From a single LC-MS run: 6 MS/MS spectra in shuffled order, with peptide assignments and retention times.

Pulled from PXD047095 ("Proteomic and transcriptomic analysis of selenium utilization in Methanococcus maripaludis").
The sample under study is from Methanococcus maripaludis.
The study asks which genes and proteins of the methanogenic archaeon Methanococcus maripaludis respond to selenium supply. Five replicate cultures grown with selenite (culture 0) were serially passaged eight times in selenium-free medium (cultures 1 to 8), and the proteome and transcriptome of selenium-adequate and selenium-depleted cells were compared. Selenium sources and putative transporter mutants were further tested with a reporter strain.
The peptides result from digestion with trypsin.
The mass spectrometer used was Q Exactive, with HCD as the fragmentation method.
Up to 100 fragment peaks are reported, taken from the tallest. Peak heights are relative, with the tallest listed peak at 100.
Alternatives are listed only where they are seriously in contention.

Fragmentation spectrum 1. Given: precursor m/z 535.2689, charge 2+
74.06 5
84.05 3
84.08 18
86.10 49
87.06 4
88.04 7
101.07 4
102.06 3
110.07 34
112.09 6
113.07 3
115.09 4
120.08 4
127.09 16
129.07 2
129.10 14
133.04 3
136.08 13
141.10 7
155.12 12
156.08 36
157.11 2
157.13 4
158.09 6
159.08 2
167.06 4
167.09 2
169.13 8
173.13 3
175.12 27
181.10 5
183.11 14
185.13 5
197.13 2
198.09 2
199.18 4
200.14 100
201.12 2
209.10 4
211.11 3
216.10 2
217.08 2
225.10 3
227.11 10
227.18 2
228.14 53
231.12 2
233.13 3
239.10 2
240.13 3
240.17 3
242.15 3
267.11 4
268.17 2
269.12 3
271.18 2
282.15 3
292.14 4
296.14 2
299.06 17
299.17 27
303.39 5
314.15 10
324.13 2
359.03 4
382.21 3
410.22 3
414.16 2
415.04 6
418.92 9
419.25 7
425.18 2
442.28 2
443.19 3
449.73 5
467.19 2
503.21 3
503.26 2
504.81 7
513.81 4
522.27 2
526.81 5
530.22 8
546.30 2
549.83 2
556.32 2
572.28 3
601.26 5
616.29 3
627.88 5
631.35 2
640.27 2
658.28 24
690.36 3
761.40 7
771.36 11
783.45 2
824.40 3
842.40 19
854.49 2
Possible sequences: {"NIALGASESAH": "99%"}
Annotated peaks: imm(E-H2O) 84.05, imm(L/I) 86.10, a1 87.06, int. GA-CO 101.07, imm(E) 102.06, imm(H) 110.07, int. GA 129.07, y1 156.08, int. IA-CO 157.13, int. AS 159.08, int. IA 185.13, int. GAS-H2O 198.09, a2 200.14, y2-H2O 209.10, b2-NH3 211.11, int. GAS 216.10, int. SE 217.08, y2 227.11, b2 228.14, int. ALG 242.15, a3 271.18, b3-NH3 282.15, y3-H2O 296.14, b3 299.17, y3 314.15, y4-H2O 425.18, y4 443.19, y5 530.22, y6 601.26, y7-H2O 640.27, y7 658.28, y8 771.36, y9-H2O 824.40, y9 842.40
tR = 33.2 min

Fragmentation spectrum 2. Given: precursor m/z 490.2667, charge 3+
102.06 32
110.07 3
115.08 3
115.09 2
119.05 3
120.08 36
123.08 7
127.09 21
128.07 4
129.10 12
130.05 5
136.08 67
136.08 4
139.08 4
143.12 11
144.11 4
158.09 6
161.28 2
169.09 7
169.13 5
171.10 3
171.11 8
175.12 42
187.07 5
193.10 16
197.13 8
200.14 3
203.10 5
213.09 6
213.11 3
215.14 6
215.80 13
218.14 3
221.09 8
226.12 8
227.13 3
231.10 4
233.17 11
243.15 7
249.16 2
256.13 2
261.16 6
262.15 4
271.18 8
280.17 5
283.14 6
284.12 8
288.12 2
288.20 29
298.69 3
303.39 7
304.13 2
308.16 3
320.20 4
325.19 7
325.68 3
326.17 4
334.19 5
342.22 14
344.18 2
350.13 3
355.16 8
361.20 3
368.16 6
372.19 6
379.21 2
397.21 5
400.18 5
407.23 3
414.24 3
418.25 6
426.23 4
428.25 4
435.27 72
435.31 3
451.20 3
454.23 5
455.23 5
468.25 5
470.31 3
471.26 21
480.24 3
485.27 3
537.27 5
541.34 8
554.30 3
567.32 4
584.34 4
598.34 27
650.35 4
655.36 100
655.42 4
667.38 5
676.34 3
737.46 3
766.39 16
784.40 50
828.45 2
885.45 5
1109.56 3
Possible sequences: {"VAK[Carbamyl]ELTEGYFIR": "90%"}
Annotated peaks: imm(E) 102.06, imm(F) 120.08, imm(Y) 136.08, a2 143.12, y1-NH3 158.09, b2 171.11, y1 175.12, int. EG 187.07, int. GY-CO 193.10, int. LT-H2O 197.13, int. TE-CO 203.10, int. TE-H2O 213.09, int. LT 215.14, y3^2 218.14, int. GY 221.09, b4-H2O^2 227.13, int. TE 231.10, int. FI-CO 233.17, int. AK[Carbamyl] 243.15, int. FI 261.16, y2-NH3 271.18, int. TEG 288.12, y2 288.20, b3-NH3 325.19, int. ELT-H2O 326.17, b6-H2O^2 334.19, b3 342.22, int. ELT 344.18, int. EGY 350.13, int. GYF 368.16, int. AK[Carbamyl]E 372.19, int. K[Carbamyl]EL 414.24, y3-NH3 418.25, y3 435.27, b4-NH3 454.23, b4 471.26, int. AK[Carbamyl]EL 485.27, b5-NH3 567.32, b5 584.34, y4 598.34, y5 655.36, b6-H2O 667.38, y6-H2O 766.39, y6 784.40, y7 885.45, y9-H2O 1109.56
tR = 68.0 min

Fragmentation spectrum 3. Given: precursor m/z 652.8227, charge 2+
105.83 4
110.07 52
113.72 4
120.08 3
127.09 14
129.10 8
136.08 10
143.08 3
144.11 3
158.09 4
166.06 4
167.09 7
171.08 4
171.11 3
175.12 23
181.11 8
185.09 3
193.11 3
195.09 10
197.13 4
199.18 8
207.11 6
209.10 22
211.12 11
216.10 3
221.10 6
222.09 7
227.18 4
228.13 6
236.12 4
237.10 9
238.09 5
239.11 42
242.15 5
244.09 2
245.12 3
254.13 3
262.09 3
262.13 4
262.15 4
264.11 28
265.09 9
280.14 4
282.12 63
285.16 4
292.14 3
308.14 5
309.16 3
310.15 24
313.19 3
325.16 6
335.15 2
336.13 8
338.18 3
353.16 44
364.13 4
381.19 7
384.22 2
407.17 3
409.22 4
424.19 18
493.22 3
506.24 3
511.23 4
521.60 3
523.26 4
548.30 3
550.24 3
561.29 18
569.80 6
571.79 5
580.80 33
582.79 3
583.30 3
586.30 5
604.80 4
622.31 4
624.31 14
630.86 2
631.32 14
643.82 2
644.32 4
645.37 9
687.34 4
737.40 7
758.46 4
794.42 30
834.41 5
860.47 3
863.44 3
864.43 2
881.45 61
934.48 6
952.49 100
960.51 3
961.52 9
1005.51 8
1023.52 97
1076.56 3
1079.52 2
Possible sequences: {"[Carbamyl]-THAASGITNFSR": "90%"}
Annotated peaks: imm(H) 110.07, imm(F) 120.08, int. AA 143.08, y1-NH3 158.09, int. GI 171.11, y1 175.12, int. HA-CO 181.11, int. HA 209.10, int. TN 216.10, y2-NH3 245.12, a2 254.13, y2 262.15, b2-H2O 264.11, int. HAA 280.14, b2 282.12, a3 325.16, b3-H2O 335.15, b3 353.16, y3 409.22, b4 424.19, b5-H2O 493.22, y4-NH3 506.24, b5 511.23, y4 523.26, b6-H2O 550.24, y11-H2O^2 571.79, y11^2 580.80, y5 624.31, p-H2O^2 643.82, y6 737.40, y7 794.42, y8-H2O 863.44, y8-NH3 864.43, y8 881.45, y9-H2O 934.48, y9 952.49, y10-H2O 1005.51, y10 1023.52
tR = 41.4 min

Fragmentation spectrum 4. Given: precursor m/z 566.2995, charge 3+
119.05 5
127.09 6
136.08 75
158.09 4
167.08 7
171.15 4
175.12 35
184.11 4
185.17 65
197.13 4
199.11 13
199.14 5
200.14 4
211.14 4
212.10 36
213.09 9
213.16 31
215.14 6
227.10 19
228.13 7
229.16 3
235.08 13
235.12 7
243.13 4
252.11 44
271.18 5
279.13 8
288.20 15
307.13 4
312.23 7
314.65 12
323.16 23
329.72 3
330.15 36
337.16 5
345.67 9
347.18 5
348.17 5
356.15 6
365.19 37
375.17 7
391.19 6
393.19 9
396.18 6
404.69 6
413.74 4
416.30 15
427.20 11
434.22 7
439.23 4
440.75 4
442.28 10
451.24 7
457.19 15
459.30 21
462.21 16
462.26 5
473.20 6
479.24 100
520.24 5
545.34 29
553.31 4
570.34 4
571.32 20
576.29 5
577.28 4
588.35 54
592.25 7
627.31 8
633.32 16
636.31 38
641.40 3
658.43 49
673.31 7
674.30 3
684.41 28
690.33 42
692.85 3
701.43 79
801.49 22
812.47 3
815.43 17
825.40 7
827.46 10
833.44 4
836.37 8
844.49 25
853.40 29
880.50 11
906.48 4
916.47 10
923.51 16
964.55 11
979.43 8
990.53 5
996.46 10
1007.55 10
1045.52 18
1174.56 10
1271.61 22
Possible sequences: {"NHLNPNYE[Carbamidomethyl]LEKLR": "90%"}
Annotated peaks: imm(Y) 136.08, y1-NH3 158.09, y1 175.12, int. NP-CO 184.11, y3-NH3^2 200.14, int. NP 212.10, int. LE-CO 215.14, int. LN 228.13, b2-NH3 235.08, int. LE 243.13, b2 252.11, y2-NH3 271.18, y2 288.20, y5^2 329.72, b6-NH3^2 337.16, b6^2 345.67, b3-H2O 347.18, b3-NH3 348.17, b3 365.19, int. PNY 375.17, y6-H2O^2 413.74, y3 416.30, b7^2 427.20, int. LNPN 439.23, a4 451.24, b4-NH3 462.21, b4 479.24, b8^2 520.24, y4 545.34, b5 576.29, y5-NH3 641.40, y5 658.43, b6-NH3 673.31, b6 690.33, a7 825.40, y6-NH3 827.46, b7-NH3 836.37, y6 844.49, b7 853.40, y7-NH3 990.53, y7 1007.55
tR = 63.9 min

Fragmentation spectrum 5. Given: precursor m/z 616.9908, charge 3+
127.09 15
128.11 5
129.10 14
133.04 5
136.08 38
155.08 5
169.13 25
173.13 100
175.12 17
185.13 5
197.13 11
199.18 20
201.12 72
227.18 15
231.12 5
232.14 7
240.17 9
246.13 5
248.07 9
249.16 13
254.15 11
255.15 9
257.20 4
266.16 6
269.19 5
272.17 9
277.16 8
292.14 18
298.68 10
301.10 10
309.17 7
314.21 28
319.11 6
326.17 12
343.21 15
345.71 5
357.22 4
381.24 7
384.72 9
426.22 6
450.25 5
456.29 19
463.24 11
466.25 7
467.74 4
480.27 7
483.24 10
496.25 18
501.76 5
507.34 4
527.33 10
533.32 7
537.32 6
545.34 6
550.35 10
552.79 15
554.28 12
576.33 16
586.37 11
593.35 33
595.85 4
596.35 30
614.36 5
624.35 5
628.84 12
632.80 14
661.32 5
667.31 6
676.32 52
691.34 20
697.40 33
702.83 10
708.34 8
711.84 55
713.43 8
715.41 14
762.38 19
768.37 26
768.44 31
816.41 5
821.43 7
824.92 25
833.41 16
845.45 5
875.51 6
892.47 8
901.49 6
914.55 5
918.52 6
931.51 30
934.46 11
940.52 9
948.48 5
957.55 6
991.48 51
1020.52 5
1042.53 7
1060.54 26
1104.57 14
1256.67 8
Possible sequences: {"TVLLASC[Carbamidomethyl]IGTAAHAGH[Carbamidomethyl]GR": "90%"}
Annotated peaks: imm(C(cam)) 133.04, a2 173.13, y1 175.12, int. LA 185.13, int. LL-CO 199.18, b2 201.12, int. LL 227.18, y2 232.14, int. SC[Carbamidomethyl] 248.07, int. ASC[Carbamidomethyl]-H2O 301.10, b3 314.21, int. ASC[Carbamidomethyl] 319.11, y3 426.22, y9^2 467.74, y4 483.24, y10^2 496.25, y11^2 552.79, y5 554.28, y12^2 632.80, y13-H2O^2 667.31, y13^2 676.32, y6 691.34, y14-H2O^2 702.83, y14^2 711.84, y7 762.38, y15^2 768.37, y16-NH3^2 816.41, y16^2 824.92, y8 833.41, y9 934.46, y10 991.48, y11 1104.57
tR = 48.9 min

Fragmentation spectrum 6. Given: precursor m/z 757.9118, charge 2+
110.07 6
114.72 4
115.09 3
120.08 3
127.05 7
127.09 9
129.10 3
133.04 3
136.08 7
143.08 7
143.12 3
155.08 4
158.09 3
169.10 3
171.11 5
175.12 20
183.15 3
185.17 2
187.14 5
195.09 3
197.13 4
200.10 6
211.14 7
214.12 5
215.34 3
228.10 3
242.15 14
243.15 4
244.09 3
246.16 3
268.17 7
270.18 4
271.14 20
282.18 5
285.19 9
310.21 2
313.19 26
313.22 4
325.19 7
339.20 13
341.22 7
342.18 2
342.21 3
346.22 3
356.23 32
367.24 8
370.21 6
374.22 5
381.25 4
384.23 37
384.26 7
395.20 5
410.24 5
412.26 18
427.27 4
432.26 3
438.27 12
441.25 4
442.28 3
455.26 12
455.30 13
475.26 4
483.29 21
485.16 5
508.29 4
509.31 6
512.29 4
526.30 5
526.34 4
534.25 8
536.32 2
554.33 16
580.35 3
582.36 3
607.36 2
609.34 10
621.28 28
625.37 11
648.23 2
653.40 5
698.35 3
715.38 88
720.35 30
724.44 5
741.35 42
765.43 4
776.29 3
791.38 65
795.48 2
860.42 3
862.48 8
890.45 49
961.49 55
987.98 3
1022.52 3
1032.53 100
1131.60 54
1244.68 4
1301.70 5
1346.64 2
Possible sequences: {"AAAGLVAAVAVSC[Carbamidomethyl]GAAR": "99%"}
Annotated peaks: a2 115.09, imm(C(cam)) 133.04, b2 143.08, int. GL-CO 143.12, y1-NH3 158.09, int. GL 171.11, y1 175.12, int. AAG 200.10, b3 214.12, int. AGL 242.15, a4 243.15, y2 246.16, int. GLV 270.18, b4 271.14, int. AAGL 313.19, int. AGLV 341.22, a5 356.23, y4 374.22, b5 384.23, a6 455.30, b6 483.29, a7 526.34, y5 534.25, b7-H2O 536.32, b7 554.33, b8-H2O 607.36, y6 621.28, b8 625.37, y7 720.35, b9 724.44, y8 791.38, b10 795.48, y9 890.45, y10 961.49, y11 1032.53, y12 1131.60, y13 1244.68, y14 1301.70
tR = 61.6 min